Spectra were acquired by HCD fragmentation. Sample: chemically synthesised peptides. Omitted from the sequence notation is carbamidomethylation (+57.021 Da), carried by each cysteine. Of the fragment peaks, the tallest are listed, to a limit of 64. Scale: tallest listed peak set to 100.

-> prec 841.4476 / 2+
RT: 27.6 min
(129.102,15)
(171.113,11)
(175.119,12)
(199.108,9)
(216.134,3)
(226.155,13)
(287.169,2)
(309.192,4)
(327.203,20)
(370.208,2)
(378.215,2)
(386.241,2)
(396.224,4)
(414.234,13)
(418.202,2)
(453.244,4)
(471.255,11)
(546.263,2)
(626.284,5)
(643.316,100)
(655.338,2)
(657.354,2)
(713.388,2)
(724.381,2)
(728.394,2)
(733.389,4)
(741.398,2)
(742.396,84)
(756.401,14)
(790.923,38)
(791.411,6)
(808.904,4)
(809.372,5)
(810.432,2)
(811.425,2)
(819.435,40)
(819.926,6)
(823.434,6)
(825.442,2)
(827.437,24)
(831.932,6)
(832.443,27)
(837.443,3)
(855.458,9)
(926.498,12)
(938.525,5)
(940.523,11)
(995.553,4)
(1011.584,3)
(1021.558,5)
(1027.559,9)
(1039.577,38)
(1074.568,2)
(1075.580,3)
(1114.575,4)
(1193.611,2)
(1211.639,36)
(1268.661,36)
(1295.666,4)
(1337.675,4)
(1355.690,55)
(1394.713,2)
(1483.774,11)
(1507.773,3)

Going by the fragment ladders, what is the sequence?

For precursor m/z 841.4476 and charge 2+: neutral mass 1680.881 Da.

y series (read from the C-terminus; start 19.018, water plus a proton):
y1 175.119: +156.101 = R
y3 418.202: +243.083 = tentatively D + Q, or E + N, or G + W, order unknown
y 546.263: +128.061 = tentatively Q, or A + G, order unknown
y 643.316: +97.053 = P
y 756.401: +113.085 = L/I
y 827.437: +71.036 = A
y 940.523: +113.086 = L/I
y 1027.559: +87.036 = S
y 1114.575: +87.016 = S
y 1211.639: +97.064 = P
y 1268.661: +57.022 = G
y 1355.690: +87.029 = S
y 1483.774: +128.084 = K
Step from the last y ion to MH+: 198.11 = tentatively P + T, order unknown

b series, reading in from the N-terminus, initial value a proton (1.007):
b2 199.108: +198.101 = tentatively P + T, order unknown
b3 327.203: +128.095 = K
b4 414.234: +87.031 = S
b5 471.255: +57.021 = G
b7 655.338: +184.083 = tentatively P + S, order unknown
b9 855.458: +200.120 = tentatively L/I + S, or T + V, order unknown
b10 926.498: +71.040 = A
b11 1039.577: +113.079 = L/I
b 1507.773: +468.196 = unidentified residues
Remainder from the last b ion to MH+ minus water: 156.10 = R

Reading, N- to C-terminus: {198.101}KSGPSSLALP{128.061}{243.083}R (unresolved stretches are given as masses). Any L could be I.

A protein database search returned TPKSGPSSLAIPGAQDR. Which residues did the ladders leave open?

198.101 Da is TP, whose residues add up to 198.100.
128.061 Da is GA, whose residues add up to 128.059.
243.083 Da is QD, whose residues add up to 243.086.
The whole peptide comes to 1680.879 Da, against 1680.881 measured.

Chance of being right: 99%
Identified fragments:
a2: 171.113
y1: 175.119
b2: 199.108
int. KS: 216.134
int. PK: 226.155
b3-H2O: 309.192
b3: 327.203
int. PKSG: 370.208
a4: 386.241
b4-H2O: 396.224
b4: 414.234
y3: 418.202
b5-H2O: 453.244
b5: 471.255
y5: 546.263
y6-NH3: 626.284
y6: 643.316
b7: 655.338
y15-H2O 2+: 733.389
y15 2+: 742.396
y7: 756.401
y16 2+: 790.923
y8: 827.437
p-H2O 2+: 832.443
b9-H2O: 837.443
b9: 855.458
b10: 926.498
y9: 940.523
a11: 1011.584
b11-H2O: 1021.558
y10: 1027.559
b11: 1039.577
y11: 1114.575
y12: 1211.639
y13: 1268.661
y14-H2O: 1337.675
y14: 1355.690
y15: 1483.774
b16: 1507.773